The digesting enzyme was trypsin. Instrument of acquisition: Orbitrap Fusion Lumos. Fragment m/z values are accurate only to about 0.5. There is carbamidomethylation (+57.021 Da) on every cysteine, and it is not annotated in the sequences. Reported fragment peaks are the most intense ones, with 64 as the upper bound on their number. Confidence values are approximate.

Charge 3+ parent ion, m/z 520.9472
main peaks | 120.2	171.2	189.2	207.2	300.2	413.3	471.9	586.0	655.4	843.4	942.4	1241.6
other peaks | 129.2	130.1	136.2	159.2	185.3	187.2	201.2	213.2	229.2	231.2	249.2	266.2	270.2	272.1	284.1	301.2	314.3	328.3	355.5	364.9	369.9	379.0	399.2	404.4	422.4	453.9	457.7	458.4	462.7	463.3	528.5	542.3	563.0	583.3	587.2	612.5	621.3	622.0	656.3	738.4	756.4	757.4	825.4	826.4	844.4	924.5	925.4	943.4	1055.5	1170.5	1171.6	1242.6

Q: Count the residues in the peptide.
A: 14 residues in total.

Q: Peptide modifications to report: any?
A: None.

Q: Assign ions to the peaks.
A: y2 +ST (207.2), b2 +KH (266.2), b4 +EF (542.3), b5 +L (655.4), b5²⁺ (328.3), b6 +T (756.4), b6²⁺ (379.0), b7 +S (843.4), b7²⁺ (422.4), b8 +V (942.4), b8²⁺ (471.9), b9 +L (1055.5), b9²⁺ (528.5), b10 +D (1170.5), b10²⁺ (586.0), b11 +A (1241.6), b11²⁺ (621.3), b2-NH3 (249.2), b6-H2O (738.4), b7-H2O (825.4), b7-H2O²⁺ (413.3), b8-H2O (924.5), b8-H2O²⁺ (462.7), b11-H2O²⁺ (612.5), y2-H2O or b3-H2O²⁺ (189.2), b5 iso1 (656.3), b6 iso1 (757.4), b7 iso1 (844.4), b8 iso1 (943.4), b10 iso1 (1171.6), b11 iso1 (1242.6)

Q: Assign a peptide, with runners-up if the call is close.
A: KHEFLTSVLDALST (confident)

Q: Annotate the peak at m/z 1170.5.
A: The ion at m/z 1170.5 is b10, corresponding to the first 10 residues (KHEFLTSVLD), charge 1+.

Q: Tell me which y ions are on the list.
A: y2.

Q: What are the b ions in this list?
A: b2, b4, b5, b6, b7, b8, b9, b10 and b11.

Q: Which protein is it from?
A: SPARC-related modular calcium-binding protein 2 (SMOC2, Q9H3U7), residues 309 to 322.